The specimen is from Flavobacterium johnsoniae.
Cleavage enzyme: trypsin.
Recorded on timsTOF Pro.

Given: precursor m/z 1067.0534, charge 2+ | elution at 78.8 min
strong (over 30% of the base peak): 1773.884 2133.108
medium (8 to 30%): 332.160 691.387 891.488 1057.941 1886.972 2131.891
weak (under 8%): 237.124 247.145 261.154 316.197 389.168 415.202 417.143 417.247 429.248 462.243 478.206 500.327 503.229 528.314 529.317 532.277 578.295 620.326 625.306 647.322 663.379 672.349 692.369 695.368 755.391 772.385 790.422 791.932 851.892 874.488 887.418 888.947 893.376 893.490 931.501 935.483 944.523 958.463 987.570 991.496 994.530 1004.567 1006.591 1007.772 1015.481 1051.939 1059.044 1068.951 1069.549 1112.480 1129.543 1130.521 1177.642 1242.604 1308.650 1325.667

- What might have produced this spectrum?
  FVLPAYTVINGSVFYNSNK (confidence 99%)

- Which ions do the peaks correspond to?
  247.145 = b2, 261.154 = y2, 332.160 = int. PAY, 528.314 = b5, 532.277 = int. PAYTV, 625.306 = y5, 691.387 = b6, 891.488 = b8, 935.483 = y17-NH3++, 958.463 = y8, 1004.567 = b9, 1015.481 = y9, 1112.480 = y10-NH3, 1129.543 = y10, 1242.604 = y11, 1773.884 = y16, 1886.972 = y17, 2133.108 = precursor

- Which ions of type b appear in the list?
  b2, b5, b6, b8 and b9.

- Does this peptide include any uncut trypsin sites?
  Zero missed sites.

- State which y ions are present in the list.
  y2, y5, y8, y9, y10, y11, y16 and y17.

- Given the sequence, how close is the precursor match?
  A theoretical m/z of 1067.0544 puts the error at -0.9 ppm.